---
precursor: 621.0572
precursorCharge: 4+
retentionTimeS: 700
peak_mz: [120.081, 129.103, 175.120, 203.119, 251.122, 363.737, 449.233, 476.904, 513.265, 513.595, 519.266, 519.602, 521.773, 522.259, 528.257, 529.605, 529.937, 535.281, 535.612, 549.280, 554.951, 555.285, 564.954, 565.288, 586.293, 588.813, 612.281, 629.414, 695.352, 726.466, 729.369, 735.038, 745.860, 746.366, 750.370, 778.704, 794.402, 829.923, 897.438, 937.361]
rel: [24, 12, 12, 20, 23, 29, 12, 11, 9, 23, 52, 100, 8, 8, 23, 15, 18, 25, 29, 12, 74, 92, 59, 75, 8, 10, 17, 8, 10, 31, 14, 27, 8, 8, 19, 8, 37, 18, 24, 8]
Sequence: FMSNTNKAPTFAENGEPGKERR - 0.90
Error: +5.2 ppm
Bonds covered: 7 of 21
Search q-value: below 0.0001
Neutral mass: 2480.200 Da
Labelled peaks: 175.120 = y1, 521.773 = y9^2, 586.293 = y10^2, 695.352 = y12^2, 794.402 = y14^2, 529.937 = y14^3, 829.923 = y15^2, 735.038 = y20^3, 513.265 = y9-17^2, 251.122 = a2, 120.081 = imm(F)

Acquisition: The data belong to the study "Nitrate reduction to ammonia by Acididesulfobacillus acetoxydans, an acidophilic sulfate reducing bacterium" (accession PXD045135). The analysed material came from Acididesulfobacillus acetoxydans. Recorded for this sample: strain: DSM 29876; material: cells; medium: anoxic basal medium with glycerol and yeast extract; time: mid-exponential phase; treatment: sulfate as electron acceptor (20 mM sulfate). Protease: trypsin. MS2 spectra: HCD, acquired on Orbitrap Exploris 480.